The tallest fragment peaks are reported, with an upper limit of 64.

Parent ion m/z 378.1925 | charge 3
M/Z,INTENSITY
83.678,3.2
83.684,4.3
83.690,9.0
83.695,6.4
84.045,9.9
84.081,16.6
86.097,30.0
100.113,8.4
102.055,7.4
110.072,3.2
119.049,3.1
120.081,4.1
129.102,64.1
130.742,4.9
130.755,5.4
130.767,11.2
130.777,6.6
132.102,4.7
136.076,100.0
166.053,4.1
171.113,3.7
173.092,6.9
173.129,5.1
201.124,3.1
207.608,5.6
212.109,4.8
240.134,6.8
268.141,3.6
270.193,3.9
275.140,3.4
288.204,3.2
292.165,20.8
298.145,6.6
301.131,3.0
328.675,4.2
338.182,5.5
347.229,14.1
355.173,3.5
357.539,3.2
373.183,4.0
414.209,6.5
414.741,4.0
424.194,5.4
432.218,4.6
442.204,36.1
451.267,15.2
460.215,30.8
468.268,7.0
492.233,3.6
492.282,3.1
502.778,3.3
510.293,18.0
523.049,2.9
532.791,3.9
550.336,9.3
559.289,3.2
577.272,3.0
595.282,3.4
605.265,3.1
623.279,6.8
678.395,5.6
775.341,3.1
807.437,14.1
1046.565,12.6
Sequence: ERSSYYKSL
Match confidence: 0.99
Monoisotopic mass: 1131.5560 Da
Precursor error: -0.3 ppm
Cleavages seen: 5 of 8
Fragment assignments: 132.102 y1; 347.229 y3; 510.293 y4; 373.183 b3; 460.215 b4; 623.279 b5; 201.124 y2-H2O; 492.282 y4-H2O; 268.141 b2-H2O; 355.173 b3-H2O; 442.204 b4-H2O; 605.265 b5-H2O; 492.233 b8-H2O 2+; 102.055 a1; 432.218 a4; 595.282 a5; 292.165 internal-YK; 84.045 E-H2O immonium; 84.081 K-NH3 immonium; 86.097 L/I immonium; 136.076 Y immonium

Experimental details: Sample source (organism): Homo sapiens. No protease digestion was performed before the peptides were measured. MS/MS acquired on orbitrap.